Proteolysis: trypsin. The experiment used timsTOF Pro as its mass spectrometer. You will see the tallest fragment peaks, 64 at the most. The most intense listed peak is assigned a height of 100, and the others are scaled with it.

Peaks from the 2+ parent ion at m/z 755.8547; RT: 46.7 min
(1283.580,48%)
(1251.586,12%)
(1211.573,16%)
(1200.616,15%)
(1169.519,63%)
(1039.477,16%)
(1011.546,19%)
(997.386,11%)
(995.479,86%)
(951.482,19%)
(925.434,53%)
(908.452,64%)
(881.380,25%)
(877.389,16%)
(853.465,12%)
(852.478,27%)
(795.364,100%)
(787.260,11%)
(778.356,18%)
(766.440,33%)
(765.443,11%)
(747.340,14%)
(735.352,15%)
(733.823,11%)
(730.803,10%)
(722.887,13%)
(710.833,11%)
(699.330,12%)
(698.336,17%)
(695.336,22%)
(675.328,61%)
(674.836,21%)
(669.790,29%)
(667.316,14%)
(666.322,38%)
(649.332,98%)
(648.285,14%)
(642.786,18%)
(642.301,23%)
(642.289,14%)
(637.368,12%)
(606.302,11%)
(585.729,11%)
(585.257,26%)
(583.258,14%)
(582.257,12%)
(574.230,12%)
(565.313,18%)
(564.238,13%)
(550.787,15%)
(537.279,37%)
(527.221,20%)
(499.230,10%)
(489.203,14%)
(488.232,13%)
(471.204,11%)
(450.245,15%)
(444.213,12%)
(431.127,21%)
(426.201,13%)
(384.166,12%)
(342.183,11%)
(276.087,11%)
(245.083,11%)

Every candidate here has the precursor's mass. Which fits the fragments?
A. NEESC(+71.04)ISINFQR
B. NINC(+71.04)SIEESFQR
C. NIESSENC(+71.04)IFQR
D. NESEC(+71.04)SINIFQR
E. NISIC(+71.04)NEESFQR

The answer is B, NINC(+71.04)SIEESFQR.

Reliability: firm, 99%
Ions assigned: 450.245 [y3], 537.279 [y4], 666.322 [y5], 795.364 [y6], 908.452 [y7], 995.479 [y8], 1169.519 [y9], 585.257 [y9^2], 1283.580 [y10], 642.289 [y10^2], 342.183 [b3], 698.336 [b6-H2O], 747.340 [precursor-NH3^2], 642.786 [y10^2 iso1]